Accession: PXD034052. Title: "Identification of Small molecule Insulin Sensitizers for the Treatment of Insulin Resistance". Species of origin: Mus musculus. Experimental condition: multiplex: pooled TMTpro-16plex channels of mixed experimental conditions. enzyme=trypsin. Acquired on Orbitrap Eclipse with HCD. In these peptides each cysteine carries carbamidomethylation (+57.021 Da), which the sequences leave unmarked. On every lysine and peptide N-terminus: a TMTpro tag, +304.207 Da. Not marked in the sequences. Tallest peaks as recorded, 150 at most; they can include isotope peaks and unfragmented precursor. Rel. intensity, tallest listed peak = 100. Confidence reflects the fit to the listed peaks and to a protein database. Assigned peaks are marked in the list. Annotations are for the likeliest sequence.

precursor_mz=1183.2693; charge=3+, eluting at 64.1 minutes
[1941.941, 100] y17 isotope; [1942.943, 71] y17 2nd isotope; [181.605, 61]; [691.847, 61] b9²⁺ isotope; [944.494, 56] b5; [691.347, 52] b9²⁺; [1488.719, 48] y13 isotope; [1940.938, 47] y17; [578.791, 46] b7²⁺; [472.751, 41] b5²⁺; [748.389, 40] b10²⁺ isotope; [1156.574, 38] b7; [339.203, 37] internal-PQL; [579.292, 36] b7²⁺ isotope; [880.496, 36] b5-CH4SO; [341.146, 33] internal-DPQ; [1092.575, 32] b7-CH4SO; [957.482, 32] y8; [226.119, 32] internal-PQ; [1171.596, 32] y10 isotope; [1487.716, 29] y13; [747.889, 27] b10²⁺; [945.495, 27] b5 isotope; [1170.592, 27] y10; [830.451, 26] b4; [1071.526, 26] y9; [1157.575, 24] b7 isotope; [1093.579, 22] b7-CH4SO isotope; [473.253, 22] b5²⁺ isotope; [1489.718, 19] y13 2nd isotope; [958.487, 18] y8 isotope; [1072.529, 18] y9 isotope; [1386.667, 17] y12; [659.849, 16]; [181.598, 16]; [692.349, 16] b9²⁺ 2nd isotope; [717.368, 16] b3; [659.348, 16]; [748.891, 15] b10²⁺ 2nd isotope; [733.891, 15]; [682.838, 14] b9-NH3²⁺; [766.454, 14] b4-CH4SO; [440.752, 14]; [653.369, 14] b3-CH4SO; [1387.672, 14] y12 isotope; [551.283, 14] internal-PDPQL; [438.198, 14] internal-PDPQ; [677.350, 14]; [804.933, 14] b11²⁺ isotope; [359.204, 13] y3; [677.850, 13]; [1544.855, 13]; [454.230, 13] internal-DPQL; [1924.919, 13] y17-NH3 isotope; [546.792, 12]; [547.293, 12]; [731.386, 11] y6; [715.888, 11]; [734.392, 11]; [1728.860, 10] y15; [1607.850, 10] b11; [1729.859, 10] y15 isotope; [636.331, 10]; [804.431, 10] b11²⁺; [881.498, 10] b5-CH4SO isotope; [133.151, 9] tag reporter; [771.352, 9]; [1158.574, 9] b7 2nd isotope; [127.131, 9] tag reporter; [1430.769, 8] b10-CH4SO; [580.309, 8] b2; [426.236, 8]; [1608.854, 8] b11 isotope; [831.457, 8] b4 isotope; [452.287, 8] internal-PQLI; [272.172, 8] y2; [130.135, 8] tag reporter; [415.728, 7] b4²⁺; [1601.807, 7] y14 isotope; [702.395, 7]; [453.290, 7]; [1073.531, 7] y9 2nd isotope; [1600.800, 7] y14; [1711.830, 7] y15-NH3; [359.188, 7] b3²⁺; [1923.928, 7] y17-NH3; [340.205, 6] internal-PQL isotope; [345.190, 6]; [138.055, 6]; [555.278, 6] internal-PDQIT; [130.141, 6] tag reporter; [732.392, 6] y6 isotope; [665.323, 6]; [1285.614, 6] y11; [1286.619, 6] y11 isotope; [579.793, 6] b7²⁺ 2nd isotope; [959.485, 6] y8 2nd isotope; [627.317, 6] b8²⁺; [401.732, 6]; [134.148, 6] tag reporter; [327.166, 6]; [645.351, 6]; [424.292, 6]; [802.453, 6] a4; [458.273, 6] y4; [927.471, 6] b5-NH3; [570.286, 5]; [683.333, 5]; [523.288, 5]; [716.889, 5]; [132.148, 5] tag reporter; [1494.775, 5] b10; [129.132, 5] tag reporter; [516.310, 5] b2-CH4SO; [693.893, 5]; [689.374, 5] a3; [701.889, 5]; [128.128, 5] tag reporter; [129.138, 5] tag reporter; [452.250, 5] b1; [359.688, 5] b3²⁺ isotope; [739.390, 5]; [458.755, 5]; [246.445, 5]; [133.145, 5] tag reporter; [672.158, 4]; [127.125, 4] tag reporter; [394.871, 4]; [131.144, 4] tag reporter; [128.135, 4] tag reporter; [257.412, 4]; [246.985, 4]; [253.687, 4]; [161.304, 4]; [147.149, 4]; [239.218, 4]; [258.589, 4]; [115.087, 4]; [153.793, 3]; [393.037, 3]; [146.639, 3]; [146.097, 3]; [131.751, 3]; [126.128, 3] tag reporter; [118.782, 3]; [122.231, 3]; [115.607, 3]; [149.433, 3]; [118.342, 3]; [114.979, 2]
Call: M[+15.9949]QHLNPDPQLIPDQITTDVNPECLVSPR - very strong
Mods: oxidation on M1; Formula: C146[13C]7H248N40[15N]2O50S2; Explained intensity: 80%; Bond coverage: 22 of 27; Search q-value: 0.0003; Protein's organism: Mus musculus; Neutral mass: 3546.786 Da